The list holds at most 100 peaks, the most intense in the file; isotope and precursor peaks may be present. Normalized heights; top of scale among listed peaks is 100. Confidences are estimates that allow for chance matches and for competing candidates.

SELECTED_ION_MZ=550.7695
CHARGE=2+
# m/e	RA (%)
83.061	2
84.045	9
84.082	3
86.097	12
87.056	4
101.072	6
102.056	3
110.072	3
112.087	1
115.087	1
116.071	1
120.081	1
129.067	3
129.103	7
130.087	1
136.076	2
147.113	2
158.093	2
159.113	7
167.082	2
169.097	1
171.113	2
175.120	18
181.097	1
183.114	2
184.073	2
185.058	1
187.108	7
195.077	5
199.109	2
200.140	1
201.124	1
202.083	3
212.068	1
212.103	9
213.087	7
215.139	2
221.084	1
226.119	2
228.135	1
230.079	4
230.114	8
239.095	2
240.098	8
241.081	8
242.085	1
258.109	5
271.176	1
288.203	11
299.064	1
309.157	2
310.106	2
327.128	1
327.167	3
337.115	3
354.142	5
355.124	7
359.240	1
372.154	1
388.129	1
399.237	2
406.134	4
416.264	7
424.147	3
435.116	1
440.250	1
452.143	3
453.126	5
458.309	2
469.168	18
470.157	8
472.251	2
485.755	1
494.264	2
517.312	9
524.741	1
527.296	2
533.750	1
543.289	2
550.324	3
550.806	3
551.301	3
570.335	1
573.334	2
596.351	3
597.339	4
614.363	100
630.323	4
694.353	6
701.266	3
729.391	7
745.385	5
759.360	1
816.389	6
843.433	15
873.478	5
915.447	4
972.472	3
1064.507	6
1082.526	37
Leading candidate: QENDPTQLR
Confidence: 99%
Elemental formula: C44H73N15O18
Calculated mass: 1099.5258 Da
Bond coverage: 8 of 8
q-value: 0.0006
From protein: Biotin carboxylase (SMACR_09567, A0A8S8ZG96)
Species: Sordaria macrospora
Precursor neutral mass: 1099.524 Da
Assigned peaks:
- 175.12: y1 +R
- 288.20: y2 +L
- 416.26: y3 +Q
- 517.31: y4 +T
- 614.36: y5 +P
- 729.39: y6 +D
- 843.43: y7 +N
- 972.47: y8 +E
- 258.11: b2 +QE
- 372.15: b3 +N
- 158.09: y1-NH3
- 271.18: y2-NH3
- 399.24: y3-NH3
- 596.35: y5-H2O
- 597.34: y5-NH3
- 240.10: b2-H2O
- 241.08: b2-NH3
- 354.14: b3-H2O
- 355.12: b3-NH3
- 469.17: b4-H2O
- 470.16: b4-NH3
- 101.07: a1
- 230.11: a2
- 171.11: internal PT-CO
- 181.10: internal PT-H2O
- 199.11: internal PT
- 202.08: internal ND-CO
- 213.09: internal DP
- 230.08: internal ND
- 309.16: internal PTQ-H2O
- 327.13: internal NDP
- 327.17: internal PTQ
- 440.25: internal PTQL
- 84.05: E-H2O immonium
- 86.10: L/I immonium
- 87.06: N immonium
- 102.06: E immonium
- 112.09: R-NH3 immonium
- 242.09: b2-NH3 M+1

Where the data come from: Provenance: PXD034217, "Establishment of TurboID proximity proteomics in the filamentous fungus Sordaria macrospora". Origin (species): Sordaria macrospora. Experimental condition: material: mycelium; medium: Sordaria Westergaard's medium with 50 nM biotin and 40 mg/L arginine; time: 4 days growth; treatment: biotin boost 10 µM, 30 min; extract: biotin affinity purification (Strep-Tactin). Enzyme used for proteolysis: trypsin. The experiment used Q Exactive HF as its mass spectrometer. The peak lists were processed by MaxQuant, which moves fragments of known charge to their 1+ m/z.